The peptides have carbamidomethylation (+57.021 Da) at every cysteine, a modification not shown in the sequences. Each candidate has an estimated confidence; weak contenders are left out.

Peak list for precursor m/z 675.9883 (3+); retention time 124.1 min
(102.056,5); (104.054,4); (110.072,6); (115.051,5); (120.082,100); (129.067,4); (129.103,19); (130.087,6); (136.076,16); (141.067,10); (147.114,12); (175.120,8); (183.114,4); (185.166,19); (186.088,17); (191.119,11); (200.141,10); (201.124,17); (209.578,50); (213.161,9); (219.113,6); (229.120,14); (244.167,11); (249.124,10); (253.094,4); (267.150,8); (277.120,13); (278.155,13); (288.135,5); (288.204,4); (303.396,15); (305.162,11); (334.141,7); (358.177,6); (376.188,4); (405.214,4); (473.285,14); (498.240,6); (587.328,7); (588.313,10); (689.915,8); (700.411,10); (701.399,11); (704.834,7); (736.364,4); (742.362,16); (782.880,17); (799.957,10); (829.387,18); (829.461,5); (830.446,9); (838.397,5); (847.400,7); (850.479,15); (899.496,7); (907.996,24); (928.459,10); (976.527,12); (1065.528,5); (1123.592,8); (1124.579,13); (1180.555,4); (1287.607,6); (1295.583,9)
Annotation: 102.056 E immonium | 104.054 M immonium | 110.072 H immonium | 115.051 b2 | 120.082 F immonium | 129.103 y1-18 | 130.087 y1-17 | 136.076 Y immonium | 147.114 y1 | 186.088 b3 | 278.155 y2 | 334.141 internal-FEG | 498.240 y4 | 704.834 y12^2 | 742.362 y6 | 782.880 y14^2 | 829.387 y7 | 838.397 y15-18^2 | 847.400 y15^2 | 928.459 y8 | 1065.528 y9 | 1180.555 y10 | 1295.583 y11
Top candidate: GGAFEGVIDDHVSPFGYMK
Assignment confidence: confident
Next best: -
PTMs: none; Formula: C92H132N22O28S; Calculated monoisotopic mass: 2024.9302 Da; Precursor mass error: +6.3 ppm; Intensity explained: 42%; Cleavages seen: 14 of 18; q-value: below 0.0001; From protein: AT21416p (Past1, Q8T8W3); Neutral mass: 2024.943 Da; Order not shown by the fragments: G6-V7, P14-F15, G16-Y17

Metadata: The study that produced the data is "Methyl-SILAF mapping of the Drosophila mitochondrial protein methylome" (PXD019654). The sample was obtained from Drosophila melanogaster. Proteins were digested with trypsin. For these spectra the fragmentation method was HCD.